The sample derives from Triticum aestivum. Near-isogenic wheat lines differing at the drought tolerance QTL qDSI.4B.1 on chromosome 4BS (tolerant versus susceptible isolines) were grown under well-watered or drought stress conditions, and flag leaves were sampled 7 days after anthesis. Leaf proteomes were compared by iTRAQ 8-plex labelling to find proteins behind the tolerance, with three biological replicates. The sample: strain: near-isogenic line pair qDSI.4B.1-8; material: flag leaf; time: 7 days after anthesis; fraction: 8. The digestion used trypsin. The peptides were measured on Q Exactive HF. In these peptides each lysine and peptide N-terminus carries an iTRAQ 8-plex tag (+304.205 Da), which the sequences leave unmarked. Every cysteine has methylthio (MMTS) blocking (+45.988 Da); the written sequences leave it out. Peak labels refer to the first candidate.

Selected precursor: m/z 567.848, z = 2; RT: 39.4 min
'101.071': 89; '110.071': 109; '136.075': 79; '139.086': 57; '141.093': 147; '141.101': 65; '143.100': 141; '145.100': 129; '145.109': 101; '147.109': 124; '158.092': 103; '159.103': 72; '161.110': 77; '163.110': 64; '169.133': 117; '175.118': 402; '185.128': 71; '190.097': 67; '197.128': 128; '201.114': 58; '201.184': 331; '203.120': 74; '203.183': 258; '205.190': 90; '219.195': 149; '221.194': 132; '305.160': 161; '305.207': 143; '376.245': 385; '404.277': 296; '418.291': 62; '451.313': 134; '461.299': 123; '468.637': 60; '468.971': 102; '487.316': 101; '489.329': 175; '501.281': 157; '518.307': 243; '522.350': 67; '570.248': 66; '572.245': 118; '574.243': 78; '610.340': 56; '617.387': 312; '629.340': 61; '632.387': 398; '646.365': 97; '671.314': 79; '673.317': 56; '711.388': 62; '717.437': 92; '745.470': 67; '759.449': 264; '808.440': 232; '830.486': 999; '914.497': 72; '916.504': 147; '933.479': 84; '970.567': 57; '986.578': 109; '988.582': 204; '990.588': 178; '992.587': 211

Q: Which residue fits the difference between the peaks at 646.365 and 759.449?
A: The gap is 113.084, which matches leucine or isoleucine (L/I), residue mass 113.084.

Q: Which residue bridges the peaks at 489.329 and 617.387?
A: A difference of 128.058 is observed; it matches glutamine (Q), residue mass 128.059.

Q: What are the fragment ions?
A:
mz,ion
175.118,y1
518.307,y4
646.365,y5
759.449,y6
376.245,b1
489.329,b2
617.387,b3
158.092,y1-17
305.160,y2-17
501.281,y4-17
629.340,y5-17
101.071,immonium Q

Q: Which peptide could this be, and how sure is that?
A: ALQPVFR
Posterior probability: 95%
Likely also present: VLDIM[+15.9949]PTAVHQR, 3+, precursor 567.32. Ions: y5 610.340, b3 632.387, y6 711.388, b4 745.470, y7 808.440